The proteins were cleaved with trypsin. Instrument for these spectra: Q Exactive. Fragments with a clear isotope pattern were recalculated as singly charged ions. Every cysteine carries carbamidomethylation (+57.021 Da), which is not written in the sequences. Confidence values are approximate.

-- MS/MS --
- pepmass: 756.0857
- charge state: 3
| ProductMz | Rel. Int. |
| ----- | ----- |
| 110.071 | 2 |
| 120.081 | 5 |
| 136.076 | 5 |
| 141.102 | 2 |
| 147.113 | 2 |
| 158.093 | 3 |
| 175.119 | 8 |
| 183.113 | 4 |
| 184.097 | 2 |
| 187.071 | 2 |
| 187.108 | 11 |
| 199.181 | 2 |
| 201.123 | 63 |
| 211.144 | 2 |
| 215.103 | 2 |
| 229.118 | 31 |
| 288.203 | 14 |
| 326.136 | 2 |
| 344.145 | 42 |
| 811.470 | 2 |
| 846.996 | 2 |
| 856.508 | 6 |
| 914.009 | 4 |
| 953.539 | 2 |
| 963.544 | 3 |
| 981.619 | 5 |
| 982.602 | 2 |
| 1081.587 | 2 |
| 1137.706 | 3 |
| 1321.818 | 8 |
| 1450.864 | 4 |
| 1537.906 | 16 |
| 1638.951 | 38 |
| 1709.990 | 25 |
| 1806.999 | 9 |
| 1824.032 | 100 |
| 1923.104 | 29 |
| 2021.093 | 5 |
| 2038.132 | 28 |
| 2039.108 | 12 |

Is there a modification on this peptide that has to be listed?
No, none.

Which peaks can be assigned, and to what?
y1+ at 175.119 | y2+ at 288.203 | y9+ at 1137.706 | y12+ at 1450.864 | y13+ at 1537.906 | y14+ at 1638.951 | y15+ at 1709.990 | y16+ at 1824.032 | y17+ at 1923.104 | y18+ at 2038.132 | b2+ at 229.118 | b3+ at 344.145 | y1-NH3+ at 158.093 | y14-NH3++ at 811.470 | y16-NH3+ at 1806.999 | y17-NH3++ at 953.539 | y18-NH3+ at 2021.093 | b3-H2O+ at 326.136 | a2+ at 201.123 | int(DV-CO) at 187.108 | int(PL) at 211.144 | int(DV) at 215.103

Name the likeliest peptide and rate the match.
DLDVNATSEAIRPLILQEIR, 99%

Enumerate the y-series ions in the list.
y1, y2, y9, y12, y13, y14, y15, y16, y17 and y18.

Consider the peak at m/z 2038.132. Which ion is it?
The peak at m/z 2038.132 comes from y18+, that is, the last 18 residues (DVNATSEAIRPLILQEIR), charge 1+.

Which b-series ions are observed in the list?
b2 and b3.